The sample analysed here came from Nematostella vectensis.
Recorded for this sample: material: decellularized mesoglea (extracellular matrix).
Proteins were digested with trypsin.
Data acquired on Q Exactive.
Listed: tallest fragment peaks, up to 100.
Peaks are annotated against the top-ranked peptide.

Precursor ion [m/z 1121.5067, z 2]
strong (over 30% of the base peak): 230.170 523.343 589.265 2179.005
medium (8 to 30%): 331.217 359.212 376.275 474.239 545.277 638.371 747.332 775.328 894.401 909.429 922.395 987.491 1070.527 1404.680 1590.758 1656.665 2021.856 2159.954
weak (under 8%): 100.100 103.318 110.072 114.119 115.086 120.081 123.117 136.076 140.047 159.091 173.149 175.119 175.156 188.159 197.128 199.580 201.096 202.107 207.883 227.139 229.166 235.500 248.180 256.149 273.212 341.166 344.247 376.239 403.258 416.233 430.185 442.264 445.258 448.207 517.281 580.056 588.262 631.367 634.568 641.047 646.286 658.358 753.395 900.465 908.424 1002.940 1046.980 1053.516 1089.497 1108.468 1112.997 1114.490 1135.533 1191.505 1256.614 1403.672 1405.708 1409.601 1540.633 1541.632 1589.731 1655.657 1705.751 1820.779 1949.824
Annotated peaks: whole tag = 230.17, y2 = 523.34, b3 = 589.27, b2 = 474.24, b5 = 775.33, y1 = 376.28, y3 = 638.37, b6 = 922.40, a1 = 331.22, b1 = 359.21, a6 = 894.40, a5 = 747.33, y7-64 = 1070.53, y6 = 987.49, immonium F = 120.08, b7 = 1108.47, b4 = 646.29, p-64^2 = 1089.50, y5 = 900.47, b8-64 = 1191.51, p-17^2 = 1113.00, immonium W = 159.09, b12-64 = 1655.66, y4 = 753.40, y9-64 = 1403.67, y8-64 = 1256.61, b11-64 = 1540.63
Call: [TMT6plex]-EDDGEFWM[Oxidation]SFDDFK[TMT6plex]
Certainty: 0.98
Other contenders: none
Calculated monoisotopic mass: 2240.9978 Da; Precursor mass error: +0.5 ppm; Intensity explained: 55%; Source protein: Uncharacterized protein (NEMVEDRAFT_v1g243450, A7S7W7); Protein's organism: Nematostella vectensis; Neutral mass: 2240.999 Da; Termini: one end was not made by the enzyme; Residues the ladder does not order: none